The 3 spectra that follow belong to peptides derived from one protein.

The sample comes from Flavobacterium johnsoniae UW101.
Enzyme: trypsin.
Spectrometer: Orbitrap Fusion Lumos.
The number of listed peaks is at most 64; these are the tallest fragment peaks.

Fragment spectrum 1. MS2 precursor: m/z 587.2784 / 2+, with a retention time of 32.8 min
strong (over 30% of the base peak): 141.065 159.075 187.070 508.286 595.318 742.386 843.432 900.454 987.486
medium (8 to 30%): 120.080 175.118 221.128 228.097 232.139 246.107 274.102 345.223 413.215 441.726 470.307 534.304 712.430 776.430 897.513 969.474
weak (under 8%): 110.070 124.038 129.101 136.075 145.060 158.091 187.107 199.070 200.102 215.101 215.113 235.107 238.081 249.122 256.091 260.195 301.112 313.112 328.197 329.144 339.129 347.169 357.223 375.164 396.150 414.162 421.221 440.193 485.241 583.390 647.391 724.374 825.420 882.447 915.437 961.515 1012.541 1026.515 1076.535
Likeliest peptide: GESGTFSYLGR (0.99)
Peak identities:
175.118 y1
232.139 y2
345.223 y3
508.286 y4
595.318 y5
742.386 y6
843.432 y7
900.454 y8
987.486 y9
187.070 b2
274.102 b3
158.091 y1-NH3
215.113 y2-NH3
328.197 y3-NH3
724.374 y6-H2O
825.420 y7-H2O
413.215 y7-H2O^2+
882.447 y8-H2O
441.726 y8-H2O^2+
969.474 y9-H2O
485.241 y9-H2O^2+
256.091 b3-H2O
313.112 b4-H2O
414.162 b5-H2O
159.075 a2
246.107 a3
145.060 SG internal
221.128 TF-CO internal
235.107 FS internal
249.122 TF internal
120.080 immonium F
136.075 immonium Y

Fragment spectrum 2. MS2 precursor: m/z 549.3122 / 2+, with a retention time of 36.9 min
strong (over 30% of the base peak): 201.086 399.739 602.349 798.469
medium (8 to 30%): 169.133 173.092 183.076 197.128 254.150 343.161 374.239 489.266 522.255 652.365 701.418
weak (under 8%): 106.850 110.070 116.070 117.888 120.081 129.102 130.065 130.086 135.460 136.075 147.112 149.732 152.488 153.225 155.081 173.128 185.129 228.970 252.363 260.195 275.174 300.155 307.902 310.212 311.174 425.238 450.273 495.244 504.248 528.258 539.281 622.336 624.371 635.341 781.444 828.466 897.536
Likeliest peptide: EAVPVIDNLK (0.99)
Peak identities:
147.112 y1
260.195 y2
374.239 y3
489.266 y4
602.349 y5
701.418 y6
798.469 y7
399.739 y7^2+
897.536 y8
201.086 b2
300.155 b3
129.102 y1-H2O
130.086 y1-NH3
781.444 y7-NH3
183.076 b2-H2O
173.092 a2
169.133 VP-CO internal
197.128 VP internal
310.212 PVI internal
343.161 IDN internal
425.238 PVID internal
539.281 PVIDN internal
652.365 PVIDNL internal

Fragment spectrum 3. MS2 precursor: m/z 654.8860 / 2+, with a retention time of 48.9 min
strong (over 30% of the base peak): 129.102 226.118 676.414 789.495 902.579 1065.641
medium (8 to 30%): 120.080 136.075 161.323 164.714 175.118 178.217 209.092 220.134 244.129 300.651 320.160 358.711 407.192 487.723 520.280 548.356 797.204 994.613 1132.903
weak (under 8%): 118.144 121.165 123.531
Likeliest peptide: DKYLLQLLFR (0.99)
Peak identities:
175.118 y1
548.356 y4
676.414 y5
789.495 y6
902.579 y7
1065.641 y8
244.129 b2
407.192 b3
520.280 b4
226.118 b2-H2O
120.080 immonium F
136.075 immonium Y

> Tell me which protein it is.
SusC-like TonB-dependent receptor (Fjoh_4095, A5FCH0).

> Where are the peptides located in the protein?
GESGTFSYLGR (631-641), DKYLLQLLFR (648-657), EAVPVIDNLK (690-699).

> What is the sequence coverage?
Out of 1123 residues, 31; that is 3%.